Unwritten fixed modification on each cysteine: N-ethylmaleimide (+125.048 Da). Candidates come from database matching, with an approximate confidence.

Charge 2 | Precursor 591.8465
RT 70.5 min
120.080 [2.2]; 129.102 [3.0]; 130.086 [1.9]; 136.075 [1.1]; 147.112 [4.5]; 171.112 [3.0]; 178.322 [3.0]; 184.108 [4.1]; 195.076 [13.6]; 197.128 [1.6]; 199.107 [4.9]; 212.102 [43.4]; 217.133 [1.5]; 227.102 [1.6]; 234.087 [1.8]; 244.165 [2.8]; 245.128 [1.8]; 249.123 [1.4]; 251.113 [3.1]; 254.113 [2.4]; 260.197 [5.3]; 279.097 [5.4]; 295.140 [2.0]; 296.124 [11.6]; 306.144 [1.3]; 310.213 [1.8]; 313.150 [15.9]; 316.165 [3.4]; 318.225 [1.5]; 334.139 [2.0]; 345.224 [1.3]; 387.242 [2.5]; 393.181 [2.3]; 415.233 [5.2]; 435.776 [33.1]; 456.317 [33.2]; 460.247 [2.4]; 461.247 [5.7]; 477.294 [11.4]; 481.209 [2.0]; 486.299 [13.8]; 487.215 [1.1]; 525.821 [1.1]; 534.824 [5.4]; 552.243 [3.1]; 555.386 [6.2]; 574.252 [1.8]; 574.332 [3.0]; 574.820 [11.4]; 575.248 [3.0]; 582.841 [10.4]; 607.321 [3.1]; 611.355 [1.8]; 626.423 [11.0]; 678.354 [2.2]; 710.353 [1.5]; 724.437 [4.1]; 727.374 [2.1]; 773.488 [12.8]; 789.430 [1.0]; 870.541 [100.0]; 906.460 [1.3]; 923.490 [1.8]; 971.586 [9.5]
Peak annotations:
147.112: y_1+ +K
260.197: y_2+ +L
456.317: y_4+ +PV
555.386: y_5+ +V
626.423: y_6+ +A
773.488: y_7+ +F
870.541: y_8+ +P
435.776: y_8++
971.586: y_9+ +T
486.299: y_9++
534.824: y_10++ +P
212.102: b_2+ +NP
313.150: b_3+ +T
727.374: b_7+
923.490: b_9+ +PV
129.102: y_1-H2O+
130.086: y_1-NH3+
477.294: y_9-H2O++
525.821: y_10-H2O++
195.076: b_2-NH3+
295.140: b_3-H2O+
296.124: b_3-NH3+
393.181: b_4-NH3+
710.353: b_7-NH3+
906.460: b_9-NH3+
184.108: a_2+
582.841: precursor-H2O++
171.112: internal AV
197.128: internal VP
199.107: internal PT
217.133: internal PF-CO
245.128: internal PF
310.213: internal PVL
316.165: internal PFA
415.233: internal PFAV
611.355: internal PFAVPV
120.080: imm. F
Top candidate: NPTPFAVPVLK, 99%
Modifications: none | Theoretical neutral mass: 1181.6808 Da | Share of listed intensity explained: 84% | Cleavages seen: 9 of 10 | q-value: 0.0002 | Measured neutral mass: 1181.678 Da

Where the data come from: The study covers Yarrowia lipolytica and Rhodotorula toruloides. The proteins underwent trypsin digestion. The peptide ions were fragmented by HCD.